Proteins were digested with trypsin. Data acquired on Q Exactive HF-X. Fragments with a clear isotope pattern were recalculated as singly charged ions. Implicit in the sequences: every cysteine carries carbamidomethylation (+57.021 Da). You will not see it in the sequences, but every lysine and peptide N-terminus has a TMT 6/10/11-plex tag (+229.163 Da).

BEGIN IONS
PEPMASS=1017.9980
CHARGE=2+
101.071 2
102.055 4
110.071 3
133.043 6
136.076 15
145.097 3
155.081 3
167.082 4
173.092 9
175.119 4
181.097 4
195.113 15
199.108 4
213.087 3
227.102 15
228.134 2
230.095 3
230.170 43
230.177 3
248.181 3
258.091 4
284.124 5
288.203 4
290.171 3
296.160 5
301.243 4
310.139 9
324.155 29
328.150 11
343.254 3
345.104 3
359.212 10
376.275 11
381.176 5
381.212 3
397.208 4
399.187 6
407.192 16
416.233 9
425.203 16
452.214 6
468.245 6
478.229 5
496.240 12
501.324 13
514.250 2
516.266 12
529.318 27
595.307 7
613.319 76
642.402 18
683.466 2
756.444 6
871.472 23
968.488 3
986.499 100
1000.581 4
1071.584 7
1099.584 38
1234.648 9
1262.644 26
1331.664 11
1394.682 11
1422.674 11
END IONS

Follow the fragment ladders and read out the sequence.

Precursor record: m/z 1017.9980 | charge 2+ | neutral mass 2033.981 Da.

The y series goes from the C-terminus, and its starting value is water plus a proton (19.018):
y ion 290.171: +271.153 = unidentified residues
y ion 516.266: +226.095 = a gap (could be E + P, in either order)
y ion 613.319: +97.053 = P
Final y -> MH+: 1421.67 = unidentified residues

b ions read from the N-terminal end; the starting point is a proton (1.007):
b1 359.212: +358.205 = E with the terminal +229.16
b2 416.233: +57.021 = G
b3 529.318: +113.085 = L/I
b4 642.402: +113.084 = L/I
b5 756.444: +114.042 = N
b6 871.472: +115.028 = D
b7 986.499: +115.027 = D
b8 1099.584: +113.085 = L/I
b9 1262.644: +163.060 = Y
b10 1422.674: +160.030 = C(+57.02)

That gives EGLLNDDLYCP{226.095}{271.153}; these steps do not settle the rest. Any L could be I.

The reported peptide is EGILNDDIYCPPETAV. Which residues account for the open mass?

PE weighs 226.095, for the gap of 226.095.
TAV weighs 271.153, for the gap of 271.153.
Peptide mass: 2033.982 Da (calculated).

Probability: 99%
Marked peaks:
102.055	Imm-E
133.043	Imm-C(cam)
136.076	Imm-Y
145.097	internal TA-CO
155.081	internal TA-H2O
173.092	internal TA
195.113	internal PP
199.108	internal PE-CO
227.102	internal PE
228.134	internal LN
230.095	internal CP-CO
230.170	intact tag
258.091	internal CP
290.171	y3
310.139	internal PET-H2O
324.155	internal PPE
328.150	internal PET
345.104	internal NDD
359.212	b1
399.187	internal PETA
416.233	b2
425.203	internal PPET
496.240	internal PPETA
501.324	a3
516.266	y5
529.318	b3
595.307	y6-H2O
613.319	y6
642.402	b4
756.444	b5
871.472	b6
968.488	b7-H2O
986.499	b7
1071.584	a8
1099.584	b8
1234.648	a9
1262.644	b9
1394.682	a10
1422.674	b10